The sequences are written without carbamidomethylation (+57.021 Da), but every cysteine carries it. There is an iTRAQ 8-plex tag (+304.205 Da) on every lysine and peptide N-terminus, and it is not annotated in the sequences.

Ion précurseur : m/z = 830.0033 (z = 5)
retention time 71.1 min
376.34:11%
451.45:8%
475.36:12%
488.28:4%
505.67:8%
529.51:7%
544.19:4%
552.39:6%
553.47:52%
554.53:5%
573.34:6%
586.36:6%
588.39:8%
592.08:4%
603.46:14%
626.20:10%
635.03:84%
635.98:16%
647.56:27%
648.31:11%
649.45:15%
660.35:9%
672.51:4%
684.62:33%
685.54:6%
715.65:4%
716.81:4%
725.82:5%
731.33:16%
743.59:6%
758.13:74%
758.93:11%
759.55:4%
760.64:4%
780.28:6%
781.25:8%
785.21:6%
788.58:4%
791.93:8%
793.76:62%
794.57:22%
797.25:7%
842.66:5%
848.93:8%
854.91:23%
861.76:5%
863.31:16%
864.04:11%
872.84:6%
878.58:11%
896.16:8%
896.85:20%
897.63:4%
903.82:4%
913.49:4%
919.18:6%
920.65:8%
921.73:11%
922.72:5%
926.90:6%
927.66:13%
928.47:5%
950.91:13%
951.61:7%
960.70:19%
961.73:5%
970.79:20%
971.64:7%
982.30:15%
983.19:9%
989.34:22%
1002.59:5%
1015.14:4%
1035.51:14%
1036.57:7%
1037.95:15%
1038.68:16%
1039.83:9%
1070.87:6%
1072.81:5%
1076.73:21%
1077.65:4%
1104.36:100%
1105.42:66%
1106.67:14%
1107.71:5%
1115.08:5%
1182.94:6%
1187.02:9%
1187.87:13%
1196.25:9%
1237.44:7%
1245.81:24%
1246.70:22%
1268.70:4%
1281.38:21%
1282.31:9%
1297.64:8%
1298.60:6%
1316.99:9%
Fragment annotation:
ion	m/z
b16++	1104.36
y8++	635.03
y10++	758.13
y11++	793.76
y7++	553.47
y9++ or y16-H2O+++	684.62
y15+++	647.56
b19++	1245.81
b20++	1281.38
y15++	970.79
y20+++	863.31
b14++	982.30
y24+++	1037.95
b7	1035.51
b3	603.46
b2	475.36
b1	376.34
y13++	878.58
b18++	1196.25
b4	660.35
b21++	1316.99
b6	920.65
b9	1297.64
y2	588.39
y1	451.45
b7 13C	1036.57
b9 13C	1298.60
b3-NH3	586.36
y8	1268.70
Candidate: AVQGM(+15.99)LDFDYVCSRDEPSVAAM(+15.99)VYPFTGDHK, 99%
Modified residues: oxidation on M5 and oxidation on M22; Elemental formula: C168[13C]14H277N45[15N]2O57S3; Theoretical neutral mass: 4144.9794 Da; Precursor error: +0.2 ppm; Share of listed intensity explained: 51%; Protein: ATP-citrate synthase (Acly, P16638); Order taken from the database: M5-L6, F8-D9, Y10-V11, C12-R14, D15-E16, P17-S18, M22-V23, P25-D29

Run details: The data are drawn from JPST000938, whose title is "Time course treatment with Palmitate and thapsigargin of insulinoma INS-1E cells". The biological source of the sample is Rattus rattus. The digest was prepared with trypsin. Instrument and fragmentation method: LTQ Orbitrap Velos, CID. Fragments were measured at unit resolution, so match them within 0.5 m/z.